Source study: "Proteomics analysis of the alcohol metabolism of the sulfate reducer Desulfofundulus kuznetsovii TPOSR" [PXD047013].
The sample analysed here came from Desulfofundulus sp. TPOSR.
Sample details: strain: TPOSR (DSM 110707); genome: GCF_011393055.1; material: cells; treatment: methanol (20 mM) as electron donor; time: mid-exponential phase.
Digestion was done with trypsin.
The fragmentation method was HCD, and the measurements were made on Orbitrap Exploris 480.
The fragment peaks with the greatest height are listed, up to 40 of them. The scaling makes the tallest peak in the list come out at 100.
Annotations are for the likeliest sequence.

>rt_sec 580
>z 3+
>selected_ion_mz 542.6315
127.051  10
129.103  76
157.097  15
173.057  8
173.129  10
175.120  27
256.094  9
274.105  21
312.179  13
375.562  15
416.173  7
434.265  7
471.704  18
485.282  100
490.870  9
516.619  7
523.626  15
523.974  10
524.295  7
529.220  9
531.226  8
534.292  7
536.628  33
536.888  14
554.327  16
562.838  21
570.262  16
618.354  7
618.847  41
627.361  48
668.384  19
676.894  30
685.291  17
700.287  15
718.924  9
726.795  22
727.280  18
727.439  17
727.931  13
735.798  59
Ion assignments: 485.282 y(13) 3+ | 627.361 y(11) 2+ | 618.847 y(11)-NH3 2+ | 536.628 prec-H2O 3+ | 676.894 y(12) 2+ | 175.120 y(1) | 274.105 b(3) | 562.838 y(10) 2+ | 668.384 y(12)-NH3 2+ | 554.327 y(10)-NH3 2+ | 523.626 y(14) 3+ | 256.094 b(3)-H2O | 173.057 b(2) | 434.265 y(8) 2+ | 618.354 y(11)-H2O 2+
Plausible peptides:
1. GDTVETRPIAGTRPR (confidence 0.90)
Mods: none; Molecular formula: C67H116N24O23; Calculated monoisotopic mass: 1624.8645 Da; Mass error: +5.0 ppm; Bond coverage: 7 of 14; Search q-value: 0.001; Source protein: Anthranilate synthase component 1 (SAMN02745219_02008, A0A1M6HGA7); Residues: 358-372; Precursor neutral mass: 1624.873 Da; Residues whose order the peaks leave open: T6-R7, P8-P14